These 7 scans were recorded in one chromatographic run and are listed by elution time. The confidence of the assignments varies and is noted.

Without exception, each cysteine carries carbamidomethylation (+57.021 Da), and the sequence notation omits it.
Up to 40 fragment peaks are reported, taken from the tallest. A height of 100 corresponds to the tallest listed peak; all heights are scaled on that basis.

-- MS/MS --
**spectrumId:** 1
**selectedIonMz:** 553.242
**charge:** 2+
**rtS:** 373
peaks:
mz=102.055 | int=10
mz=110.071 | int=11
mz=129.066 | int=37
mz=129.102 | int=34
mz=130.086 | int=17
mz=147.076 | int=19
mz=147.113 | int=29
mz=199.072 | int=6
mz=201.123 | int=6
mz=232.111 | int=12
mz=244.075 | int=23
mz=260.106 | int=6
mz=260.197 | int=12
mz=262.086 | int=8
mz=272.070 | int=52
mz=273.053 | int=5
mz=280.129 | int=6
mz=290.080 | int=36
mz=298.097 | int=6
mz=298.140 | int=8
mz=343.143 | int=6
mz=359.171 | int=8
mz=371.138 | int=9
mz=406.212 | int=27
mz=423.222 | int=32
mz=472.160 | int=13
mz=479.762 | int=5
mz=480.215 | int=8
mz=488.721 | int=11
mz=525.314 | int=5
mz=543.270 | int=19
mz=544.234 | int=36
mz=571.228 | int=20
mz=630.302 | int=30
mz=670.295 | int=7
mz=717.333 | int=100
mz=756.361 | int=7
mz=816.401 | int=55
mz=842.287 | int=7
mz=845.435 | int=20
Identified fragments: {"y1 +K": 147.113, "y3 +CV": 406.212, "y4 +H": 543.270, "y5 +S": 630.302, "y6 +S": 717.333, "y6^2": 359.171, "y7 +V": 816.401, "y8^2 +C": 488.721, "b2 +EC": 290.080, "y1-H2O": 129.102, "y1-NH3": 130.086, "b2-H2O": 272.070, "b3-H2O": 371.138, "b7-H2O": 842.287, "a1": 102.055, "a2": 262.086, "prec-H2O^2": 544.234, "int(CV-CO)": 232.111, "int(CV)": 260.106, "int(HC)": 298.097, "int(SSHC)": 472.160, "imm. H": 110.071}
Likeliest peptide: ECVSSHCVK, near certain, 99%
Calculated monoisotopic mass: 1104.4692 Da | Matched intensity: 70% | Source protein: SH3 domain-containing protein 19 (SH3D19, Q5HYK7) | Order not fixed by the main ion series: C7-V8

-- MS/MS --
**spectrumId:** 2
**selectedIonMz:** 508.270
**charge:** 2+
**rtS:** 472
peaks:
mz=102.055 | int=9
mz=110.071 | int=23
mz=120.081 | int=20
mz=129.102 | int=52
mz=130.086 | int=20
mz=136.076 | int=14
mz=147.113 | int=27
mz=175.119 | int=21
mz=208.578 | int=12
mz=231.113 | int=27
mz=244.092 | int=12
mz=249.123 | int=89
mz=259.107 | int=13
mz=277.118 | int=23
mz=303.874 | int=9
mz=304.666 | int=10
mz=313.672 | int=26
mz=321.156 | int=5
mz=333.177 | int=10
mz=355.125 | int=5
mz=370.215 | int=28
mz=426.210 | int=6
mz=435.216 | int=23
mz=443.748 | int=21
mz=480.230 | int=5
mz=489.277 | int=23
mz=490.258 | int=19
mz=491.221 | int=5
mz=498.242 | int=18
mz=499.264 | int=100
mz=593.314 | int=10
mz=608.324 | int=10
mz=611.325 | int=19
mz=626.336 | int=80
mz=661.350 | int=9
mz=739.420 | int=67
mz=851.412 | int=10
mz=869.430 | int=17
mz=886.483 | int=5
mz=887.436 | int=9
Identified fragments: {"y1 +K": 147.113, "y3 +GE": 333.177, "y4 +R": 489.277, "y5 +H": 626.336, "y5^2": 313.672, "y6 +L": 739.420, "y6^2": 370.215, "y7 +F": 886.483, "y7^2": 443.748, "b2 +EF": 277.118, "b7": 869.430, "b7^2": 435.216, "y1-H2O": 129.102, "y1-NH3": 130.086, "y5-H2O": 608.324, "y5-H2O^2": 304.666, "b2-H2O": 259.107, "b7-H2O": 851.412, "b7-H2O^2": 426.210, "a1": 102.055, "a2": 249.123, "prec-H2O^2": 499.264, "int(HRGE)": 480.230, "imm. H": 110.071, "imm. F": 120.081}
Likeliest peptide: EFLHRGEK, near certain, 99%
Calculated monoisotopic mass: 1014.5247 Da | Matched intensity: 79% | Source protein: Serine protease HTRA2, mitochondrial (HTRA2, O43464) | Order not fixed by the main ion series: G6-E7

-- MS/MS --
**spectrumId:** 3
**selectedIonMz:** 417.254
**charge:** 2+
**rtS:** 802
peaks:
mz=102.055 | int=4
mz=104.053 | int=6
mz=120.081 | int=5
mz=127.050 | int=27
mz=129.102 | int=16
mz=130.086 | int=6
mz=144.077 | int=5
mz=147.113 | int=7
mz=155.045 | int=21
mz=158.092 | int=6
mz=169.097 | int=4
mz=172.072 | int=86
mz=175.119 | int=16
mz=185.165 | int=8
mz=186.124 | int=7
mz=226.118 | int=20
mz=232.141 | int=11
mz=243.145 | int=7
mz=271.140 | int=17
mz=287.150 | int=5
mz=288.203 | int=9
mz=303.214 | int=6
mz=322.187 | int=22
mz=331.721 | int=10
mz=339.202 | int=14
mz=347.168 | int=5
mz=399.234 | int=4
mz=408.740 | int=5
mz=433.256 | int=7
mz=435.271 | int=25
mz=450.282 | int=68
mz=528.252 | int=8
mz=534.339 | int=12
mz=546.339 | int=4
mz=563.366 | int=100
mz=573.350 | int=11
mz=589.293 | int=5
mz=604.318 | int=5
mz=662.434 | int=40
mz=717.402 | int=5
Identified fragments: {"y1 +K": 147.113, "y4 +RFL": 563.366, "y5 +V": 662.434, "y5^2": 331.721, "b2 +NG": 172.072, "b3 +V": 271.140, "y1-H2O": 129.102, "y1-NH3": 130.086, "y4-NH3": 546.339, "b2-NH3": 155.045, "a2": 144.077, "a3": 243.145, "prec-NH3^2": 408.740, "imm. F": 120.081}
Likeliest peptide: NGVRFLK, long shot, 25%; else anything else, likely, 75%

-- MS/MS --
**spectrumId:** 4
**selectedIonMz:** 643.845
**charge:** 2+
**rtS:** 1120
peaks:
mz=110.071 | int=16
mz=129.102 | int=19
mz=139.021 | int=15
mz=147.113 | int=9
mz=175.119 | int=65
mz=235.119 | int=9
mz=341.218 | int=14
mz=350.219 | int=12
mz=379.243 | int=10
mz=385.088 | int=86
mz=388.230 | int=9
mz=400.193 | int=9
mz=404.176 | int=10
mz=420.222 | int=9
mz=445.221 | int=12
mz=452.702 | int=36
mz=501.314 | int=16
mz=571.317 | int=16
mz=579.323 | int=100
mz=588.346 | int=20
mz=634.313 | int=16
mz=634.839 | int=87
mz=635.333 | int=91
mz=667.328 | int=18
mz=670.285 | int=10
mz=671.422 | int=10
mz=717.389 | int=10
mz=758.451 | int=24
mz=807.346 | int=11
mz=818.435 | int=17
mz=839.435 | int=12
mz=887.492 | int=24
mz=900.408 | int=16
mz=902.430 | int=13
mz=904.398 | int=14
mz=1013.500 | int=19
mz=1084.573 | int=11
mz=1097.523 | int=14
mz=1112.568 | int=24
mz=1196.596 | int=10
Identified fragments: {"y1 +R": 175.119, "y4 +NLV": 501.314, "y6 +AV": 671.422, "y7 +S": 758.451, "y8 +E": 887.492, "y10^2 +NR": 579.323, "b3 +ENR": 400.193, "b8": 900.408, "b9 +L": 1013.500, "b10 +V": 1112.568, "b6-NH3": 670.285, "a10": 1084.573, "prec-H2O^2": 634.839, "prec-NH3^2": 635.333}
Likeliest peptide: ENRESAVNLVR, near certain, 99%
Calculated monoisotopic mass: 1285.6739 Da | Matched intensity: 54% | Source protein: Protein phosphatase 1 regulatory subunit 12B (PPP1R12B, O60237) | Order not fixed by the main ion series: N2-R3, A6-V7

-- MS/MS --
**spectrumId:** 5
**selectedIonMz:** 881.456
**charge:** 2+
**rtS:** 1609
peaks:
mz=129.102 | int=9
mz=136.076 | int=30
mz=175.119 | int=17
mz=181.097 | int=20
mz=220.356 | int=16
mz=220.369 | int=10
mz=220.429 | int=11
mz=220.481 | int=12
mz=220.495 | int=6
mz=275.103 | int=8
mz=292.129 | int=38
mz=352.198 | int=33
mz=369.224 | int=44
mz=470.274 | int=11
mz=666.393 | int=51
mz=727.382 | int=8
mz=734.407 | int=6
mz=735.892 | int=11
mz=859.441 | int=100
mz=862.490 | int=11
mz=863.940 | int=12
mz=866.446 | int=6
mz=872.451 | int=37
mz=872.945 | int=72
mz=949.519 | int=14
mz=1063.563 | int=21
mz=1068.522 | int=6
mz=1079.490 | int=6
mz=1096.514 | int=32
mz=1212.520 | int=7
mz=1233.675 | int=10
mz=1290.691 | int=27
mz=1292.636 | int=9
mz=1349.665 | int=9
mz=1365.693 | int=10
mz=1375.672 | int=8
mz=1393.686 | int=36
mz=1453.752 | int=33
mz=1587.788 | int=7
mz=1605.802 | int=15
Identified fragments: {"y1 +R": 175.119, "y3 +PP": 369.224, "y4 +T": 470.274, "y6 +PV": 666.393, "y14^2": 735.892, "b2 +YQ": 292.129, "b10": 1096.514, "b12 +PV": 1292.636, "b13 +T": 1393.686, "b15 +PP": 1587.788, "y3-NH3": 352.198, "y8-NH3": 862.490, "y9-NH3": 949.519, "y10-NH3": 1063.563, "y12-NH3": 1233.675, "y13-NH3": 1290.691, "y14-NH3": 1453.752, "y14-NH3^2": 727.382, "b2-NH3": 275.103, "b10-NH3": 1079.490, "b13-H2O": 1375.672, "a10": 1068.522, "a13": 1365.693, "prec-H2O^2": 872.451, "prec-NH3^2": 872.945, "imm. Y": 136.076}
Likeliest peptide: YQYGGLNSGRPVTPPR, very likely, 90%
Calculated monoisotopic mass: 1760.8958 Da | Matched intensity: 71% | Source protein: Serine/threonine-protein phosphatase PP1-beta catalytic subunit (PPP1CB, P62140) | Order not fixed by the main ion series: Y1-Q2, Y3-R10, P11-V12

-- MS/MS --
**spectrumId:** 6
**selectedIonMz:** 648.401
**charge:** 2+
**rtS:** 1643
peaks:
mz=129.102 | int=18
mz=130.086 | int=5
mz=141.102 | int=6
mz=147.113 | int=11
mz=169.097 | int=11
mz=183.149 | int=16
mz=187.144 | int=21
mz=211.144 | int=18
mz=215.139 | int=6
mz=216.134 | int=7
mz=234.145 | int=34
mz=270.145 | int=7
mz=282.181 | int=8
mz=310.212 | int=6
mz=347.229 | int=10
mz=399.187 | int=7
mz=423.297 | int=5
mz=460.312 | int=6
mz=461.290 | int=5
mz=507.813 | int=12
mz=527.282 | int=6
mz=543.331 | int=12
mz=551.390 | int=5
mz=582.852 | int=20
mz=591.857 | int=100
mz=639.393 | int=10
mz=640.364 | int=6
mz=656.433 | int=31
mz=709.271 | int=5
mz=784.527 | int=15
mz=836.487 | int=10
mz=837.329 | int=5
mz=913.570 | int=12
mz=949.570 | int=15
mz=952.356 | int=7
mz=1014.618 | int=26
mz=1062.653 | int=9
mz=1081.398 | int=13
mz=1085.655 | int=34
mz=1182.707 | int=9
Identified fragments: {"y1 +K": 147.113, "y2 +S": 234.145, "y3 +L": 347.229, "y4 +L": 460.312, "y6 +PV": 656.433, "y7 +K": 784.527, "y8 +E": 913.570, "y9 +T": 1014.618, "y9^2": 507.813, "y10 +A": 1085.655, "y10^2": 543.331, "y11 +P": 1182.707, "y11^2": 591.857, "b2 +LP": 211.144, "b3 +A": 282.181, "b6 +TEK": 640.364, "b8 +PV": 836.487, "b9 +L": 949.570, "b10 +L": 1062.653, "y1-H2O": 129.102, "y1-NH3": 130.086, "y2-H2O": 216.134, "y11-H2O^2": 582.852, "a2": 183.149, "prec-H2O^2": 639.393, "int(PA-CO)": 141.102, "int(PA)": 169.097, "int(PAT)": 270.145, "int(PVL)": 310.212, "int(PATE)": 399.187, "int(PVLL)": 423.297, "int(PATEK)": 527.282}
Likeliest peptide: LPATEKPVLLSK, near certain, 99%
Calculated monoisotopic mass: 1294.7860 Da | Matched intensity: 88% | Source protein: Hypoxia up-regulated protein 1 (HYOU1, Q9Y4L1) | Order not fixed by the main ion series: P7-V8

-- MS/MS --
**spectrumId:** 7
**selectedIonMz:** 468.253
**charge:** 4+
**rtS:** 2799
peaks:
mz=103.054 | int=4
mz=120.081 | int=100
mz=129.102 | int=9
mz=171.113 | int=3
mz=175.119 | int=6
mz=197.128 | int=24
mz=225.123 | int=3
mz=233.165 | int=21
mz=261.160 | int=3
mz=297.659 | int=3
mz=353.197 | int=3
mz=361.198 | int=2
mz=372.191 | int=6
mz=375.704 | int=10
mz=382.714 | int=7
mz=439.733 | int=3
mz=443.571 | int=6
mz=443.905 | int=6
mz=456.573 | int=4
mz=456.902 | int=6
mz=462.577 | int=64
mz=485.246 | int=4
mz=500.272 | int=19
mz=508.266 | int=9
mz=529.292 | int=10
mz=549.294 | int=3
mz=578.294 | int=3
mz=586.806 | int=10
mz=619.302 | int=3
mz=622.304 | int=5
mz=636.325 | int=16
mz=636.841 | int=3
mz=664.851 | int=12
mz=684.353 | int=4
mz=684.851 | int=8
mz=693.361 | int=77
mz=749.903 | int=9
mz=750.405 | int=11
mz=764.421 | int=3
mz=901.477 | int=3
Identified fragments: {"y1 +R": 175.119, "y2 +W": 361.198, "y3 +F": 508.266, "y4 +Q": 636.325, "y5 +K": 764.421, "y5^2": 382.714, "y6 +H": 901.477, "y7^2 +R": 529.292, "y7^3": 353.197, "y8^2 +D": 586.806, "y10^2 +GV": 664.851, "y10^3": 443.571, "y11^2 +G": 693.361, "y11^3": 462.577, "y12^2 +L": 749.903, "y12^3": 500.272, "y13^3 +F": 549.294, "b2 +(-17.03)-QL": 225.123, "b3 +F": 372.191, "y4-NH3": 619.302, "y8-NH3^2": 578.294, "y11-H2O^2": 684.353, "y11-NH3^2": 684.851, "a2": 197.128, "int(LG)": 171.113, "int(LF-CO)": 233.165, "int(LF)": 261.160, "imm. F": 120.081, "y10^3 isotope": 443.905, "y12^2 isotope": 750.405}
Likeliest peptide: (-17.03)-QLFLGGVDRHKQFWR, near certain, 99%
Calculated monoisotopic mass: 1868.9798 Da | Matched intensity: 90% | Source protein: ADP/ATP translocase 1 (SLC25A4, P12235) | Order not fixed by the main ion series: Q1-L2, G6-V7

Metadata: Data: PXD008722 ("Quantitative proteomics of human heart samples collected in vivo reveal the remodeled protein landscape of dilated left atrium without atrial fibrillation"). Organism(s): Homo sapiens. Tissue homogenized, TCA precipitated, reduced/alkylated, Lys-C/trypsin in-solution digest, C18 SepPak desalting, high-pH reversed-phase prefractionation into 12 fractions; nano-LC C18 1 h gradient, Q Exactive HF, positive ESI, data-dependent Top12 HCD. The sample: material: right atrium biopsy; clinical group: mitral valve regurgitation; fraction: 7. The proteins underwent trypsin digestion. The technique used to fragment the peptides was HCD.